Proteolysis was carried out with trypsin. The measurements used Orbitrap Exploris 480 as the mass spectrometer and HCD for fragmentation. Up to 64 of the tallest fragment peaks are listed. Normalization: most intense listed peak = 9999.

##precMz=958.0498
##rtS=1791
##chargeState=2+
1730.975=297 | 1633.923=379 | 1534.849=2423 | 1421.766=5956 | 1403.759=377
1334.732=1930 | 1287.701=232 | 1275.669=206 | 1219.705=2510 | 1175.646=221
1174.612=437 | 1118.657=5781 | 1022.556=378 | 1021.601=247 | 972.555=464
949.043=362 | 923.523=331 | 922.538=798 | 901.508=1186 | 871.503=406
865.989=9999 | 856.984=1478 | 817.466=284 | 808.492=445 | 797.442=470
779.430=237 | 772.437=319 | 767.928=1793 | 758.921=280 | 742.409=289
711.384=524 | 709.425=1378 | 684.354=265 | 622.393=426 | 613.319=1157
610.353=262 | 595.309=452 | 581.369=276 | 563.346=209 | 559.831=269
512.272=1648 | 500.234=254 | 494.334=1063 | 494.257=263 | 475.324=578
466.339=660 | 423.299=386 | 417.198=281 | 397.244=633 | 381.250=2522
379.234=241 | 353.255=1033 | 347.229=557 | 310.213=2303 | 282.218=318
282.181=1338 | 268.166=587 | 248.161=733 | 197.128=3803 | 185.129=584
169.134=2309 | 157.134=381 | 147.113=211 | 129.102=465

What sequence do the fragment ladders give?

The precursor, m/z 958.0498 with charge state 2+, has neutral mass 1914.085 Da.

y fragments, read from the C-terminus, starting with one water and one proton (19.018):
y1 147.113: +128.095 = K
y2 248.161: +101.048 = T
y3 347.229: +99.068 = V
y4 475.324: +128.095 = K
y5 622.393: +147.069 = F
y6 709.425: +87.032 = S
y7 808.492: +99.067 = V
y8 922.538: +114.046 = N
y9 1021.601: +99.063 = V
y10 1118.657: +97.056 = P
y11 1219.705: +101.048 = T
y12 1334.732: +115.027 = D
y13 1421.766: +87.034 = S
y14 1534.849: +113.083 = L/I
y15 1633.923: +99.074 = V
y16 1730.975: +97.052 = P
From the last y ion to the intact peptide (MH+): 184.12 = possibly A + L/I

Reading the b ions from the N-terminus, with a proton (1.007) as the start:
b2 185.129: +184.122 = possibly A + L/I
b3 282.181: +97.052 = P
b4 381.250: +99.069 = V
b5 494.334: +113.084 = L/I
b6 581.369: +87.035 = S
b8 797.442: +216.073 = possibly D + T, or E + S

Together the steps give [184.122 Da]PVLSDTPVNVSFKVTK, with each open stretch written as its mass. L stands for leucine or isoleucine, which have the same mass.

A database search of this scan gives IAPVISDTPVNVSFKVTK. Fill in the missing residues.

184.122: IA, 184.121 by calculation
The whole peptide comes to 1914.083 Da, against 1914.085 measured.

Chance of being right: 0.99
Matched peaks:
y16++ 865.989
y13+ 1421.766
y10+ 1118.657
int(PV) 197.128
b4+ 381.250
y11+ 1219.705
y14+ 1534.849
int(PV-CO) 169.134
int(PVI) 310.213
y12+ 1334.732
y14++ 767.928
int(PVISD) 512.272
y16-H2O++ 856.984
y6+ 709.425
b3+ 282.181
y17++ 901.508
int(PVISDT) 613.319
b5+ 494.334
a4+ 353.255
y8+ 922.538
y2+ 248.161
a5+ 466.339
int(PVIS) 397.244
int(APV) 268.166
b2+ 185.129
y4+ 475.324
y3+ 347.229
y13++ 711.384
b8+ 797.442
y1-H2O+ 129.102
y7+ 808.492
y5+ 622.393
a2+ 157.134
y15+ 1633.923
y13-H2O+ 1403.759
p-H2O++ 949.043
y16+ 1730.975
y15++ 817.466
int(ISDT) 417.198
y14-H2O++ 758.921
b6+ 581.369
y10++ 559.831
y11++ 610.353
y9+ 1021.601
b8-H2O+ 779.430
y1+ 147.113